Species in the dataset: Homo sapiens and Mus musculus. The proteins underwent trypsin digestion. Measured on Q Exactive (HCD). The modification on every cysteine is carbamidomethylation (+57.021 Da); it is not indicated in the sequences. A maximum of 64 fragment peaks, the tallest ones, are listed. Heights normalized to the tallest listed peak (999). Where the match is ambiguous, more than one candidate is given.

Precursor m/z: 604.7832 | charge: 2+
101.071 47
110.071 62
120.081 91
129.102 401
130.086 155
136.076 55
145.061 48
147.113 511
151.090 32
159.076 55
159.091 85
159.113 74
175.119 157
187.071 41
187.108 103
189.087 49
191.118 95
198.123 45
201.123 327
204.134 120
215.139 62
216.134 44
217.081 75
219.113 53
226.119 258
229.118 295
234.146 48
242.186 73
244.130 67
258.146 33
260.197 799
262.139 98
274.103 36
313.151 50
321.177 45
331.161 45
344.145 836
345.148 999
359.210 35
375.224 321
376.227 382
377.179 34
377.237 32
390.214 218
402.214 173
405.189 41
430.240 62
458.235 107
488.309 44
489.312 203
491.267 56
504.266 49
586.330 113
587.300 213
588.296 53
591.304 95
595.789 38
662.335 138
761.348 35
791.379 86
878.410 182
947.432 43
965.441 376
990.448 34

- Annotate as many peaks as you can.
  {"147.113": "y1", "262.139": "y2", "375.224": "y3", "504.266": "y4", "591.304": "y5", "662.335": "y6", "791.379": "y7", "878.410": "y8", "965.441": "y9", "145.061": "b2", "244.130": "b3", "331.161": "b4", "947.432": "b10", "129.102": "y1-H2O", "130.086": "y1-NH3", "226.119": "b3-H2O", "313.151": "b4-H2O", "216.134": "a3"}

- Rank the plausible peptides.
  GSVSSEASELDK 90%

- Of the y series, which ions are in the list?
  y1, y2, y3, y4, y5, y6, y7, y8 and y9.

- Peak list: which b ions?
  b2, b3, b4 and b10.